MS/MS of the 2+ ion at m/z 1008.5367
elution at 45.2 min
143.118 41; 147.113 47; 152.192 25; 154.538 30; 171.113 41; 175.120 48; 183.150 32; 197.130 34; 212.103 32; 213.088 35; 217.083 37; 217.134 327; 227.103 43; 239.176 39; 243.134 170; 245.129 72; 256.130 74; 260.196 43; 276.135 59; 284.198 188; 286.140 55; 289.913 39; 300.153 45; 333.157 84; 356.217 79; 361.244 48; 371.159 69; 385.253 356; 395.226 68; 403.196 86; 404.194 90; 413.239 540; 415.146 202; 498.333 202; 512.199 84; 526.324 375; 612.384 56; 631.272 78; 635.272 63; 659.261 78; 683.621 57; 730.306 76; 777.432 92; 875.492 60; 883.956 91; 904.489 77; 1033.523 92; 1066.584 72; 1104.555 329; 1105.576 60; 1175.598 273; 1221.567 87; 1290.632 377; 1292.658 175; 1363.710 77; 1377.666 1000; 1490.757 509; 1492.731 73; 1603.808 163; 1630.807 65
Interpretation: GLIEIISN[Deamidated]AAEYENIPIR
Confidence: 99%
Could also be: none
Modifications: deamidation on N8
Chemical formula: C90H146N22O30
Monoisotopic mass: 2015.0575 Da
Cleavages seen: 14 of 17
Species: Homo sapiens
Peak labels:
- a2, 143.118
- b2, 171.113
- y1, 175.120
- internal IE, 243.134
- b3, 284.198
- internal LIE, 356.217
- y3, 385.253
- b4-18, 395.226
- b4, 413.239
- y4, 498.333
- b5, 526.324
- y5, 612.384
- y7, 904.489
- y8, 1033.523
- y9, 1104.555
- y10, 1175.598
- y11, 1290.632
- y12, 1377.666
- y13, 1490.757
- y14, 1603.808

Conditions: The sample analysed here came from Homo sapiens. Sample details: run type: fraction series; strain: MHCC97H; material: cells; health: hepatocellular carcinoma; method: Q Exactive, data-dependent LC-MS/MS; fraction: fraction 6. Fragmentation used: HCD.